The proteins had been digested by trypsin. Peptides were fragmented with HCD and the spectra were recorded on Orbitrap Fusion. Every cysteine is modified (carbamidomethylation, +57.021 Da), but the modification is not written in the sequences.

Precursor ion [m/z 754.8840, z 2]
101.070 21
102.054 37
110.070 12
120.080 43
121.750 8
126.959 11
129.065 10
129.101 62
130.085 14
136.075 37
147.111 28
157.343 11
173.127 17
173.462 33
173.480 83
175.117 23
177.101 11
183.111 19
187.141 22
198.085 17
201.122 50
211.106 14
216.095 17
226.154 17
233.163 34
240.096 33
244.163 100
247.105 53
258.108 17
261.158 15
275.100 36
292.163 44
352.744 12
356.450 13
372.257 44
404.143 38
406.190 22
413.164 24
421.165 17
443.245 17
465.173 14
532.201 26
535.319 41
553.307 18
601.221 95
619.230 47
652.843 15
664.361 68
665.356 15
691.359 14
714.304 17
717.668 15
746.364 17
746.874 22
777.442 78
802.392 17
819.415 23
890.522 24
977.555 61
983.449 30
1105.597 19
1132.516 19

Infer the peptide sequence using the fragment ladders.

For the precursor at m/z 754.8840 in charge state 2+, the neutral mass is 1507.753 Da.

In the y series, reading runs from the C-terminus and begins at water plus a proton (19.018):
y1 147.111: +128.093 = K
y2 244.163: +97.052 = P
y3 372.257: +128.094 = K
y4 535.319: +163.062 = Y
y5 664.361: +129.042 = E
y6 777.442: +113.081 = L/I
y7 890.522: +113.080 = L/I
y8 977.555: +87.033 = S
How far from the last y ion to MH+? 531.21 = a gap (residues unknown)

b series, N-terminal end first, starting from the mass of a proton (1.007):
b2 275.100: +274.093 = tentatively C(+57.02) + N, order unknown
b3 404.143: +129.043 = E
b4 532.201: +128.058 = Q
b5 619.230: +87.029 = S

Together the steps give [274.093]EQSLLEYKPK, with each open stretch written as its mass. L = Leu or Ile.

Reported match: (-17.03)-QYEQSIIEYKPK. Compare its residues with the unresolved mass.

Gap 274.093 -> (-17.03)-QY (274.095)
Whole peptide: calculated 1507.756 Da, measured 1507.753.

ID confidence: 99%
Peaks accounted for: 147.111 y1; 244.163 y2; 372.257 y3; 535.319 y4; 664.361 y5; 777.442 y6; 890.522 y7; 977.555 y8; 553.307 y9++; 275.100 b2; 404.143 b3; 532.201 b4; 619.230 b5; 129.101 y1-H2O; 130.085 y1-NH3; 226.154 y2-H2O; 601.221 b5-H2O; 714.304 b6-H2O; 247.105 a2; 746.364 prec-NH3++; 173.127 int. SI-CO; 183.111 int. SI-H2O; 198.085 int. QS-H2O; 201.122 int. SI; 216.095 int. QS; 240.096 int. EQ-H2O; 258.108 int. EQ; 292.163 int. YK; 421.165 int. YEQ; 443.245 int. SIIE; 101.070 Q immonium; 102.054 E immonium; 136.075 Y immonium